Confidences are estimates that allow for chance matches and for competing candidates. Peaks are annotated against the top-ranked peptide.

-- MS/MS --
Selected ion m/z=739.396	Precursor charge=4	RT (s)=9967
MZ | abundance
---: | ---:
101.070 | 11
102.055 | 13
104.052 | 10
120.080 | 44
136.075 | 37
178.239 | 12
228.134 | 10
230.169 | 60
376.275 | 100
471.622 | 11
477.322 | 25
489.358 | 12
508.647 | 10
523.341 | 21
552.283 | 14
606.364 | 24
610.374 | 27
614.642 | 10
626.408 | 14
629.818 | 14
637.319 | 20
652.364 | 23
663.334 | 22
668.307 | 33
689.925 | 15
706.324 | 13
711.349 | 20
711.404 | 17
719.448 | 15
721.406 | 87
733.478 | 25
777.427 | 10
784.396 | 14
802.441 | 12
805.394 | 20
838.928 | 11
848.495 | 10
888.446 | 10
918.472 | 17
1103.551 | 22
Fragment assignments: y1 +K[+229.1629] at 376.275, y2 +T at 477.322, y3 +E at 606.364, y4 +I at 719.448, y5 +E at 848.495, b4 at 706.324, b5 +V at 805.394, b6 +I at 918.472, b8 +QG at 1103.551, immonium Q at 101.070, immonium E at 102.055, immonium M at 104.052, immonium F at 120.080, tag ion at 230.169
Possible sequences: {"[+229.1629]-MEESVIQGLFQQGLM[+15.9949]GIEIETK[+229.1629]": "very likely"}
Modified residues: a TMT 6/10/11-plex tag on the N-terminus, oxidation on M15 and a TMT 6/10/11-plex tag on K22; Share of listed intensity explained: 43%; Bond coverage: 9 of 21; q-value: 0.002; Precursor neutral mass: 2953.555 Da

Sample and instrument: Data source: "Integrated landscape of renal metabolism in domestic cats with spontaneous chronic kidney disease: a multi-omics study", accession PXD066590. The sample material stems from Felis catus. Sample details: material: kidney cortex. Enzyme used for proteolysis: trypsin. The instrument in this experiment was Orbitrap Fusion Lumos.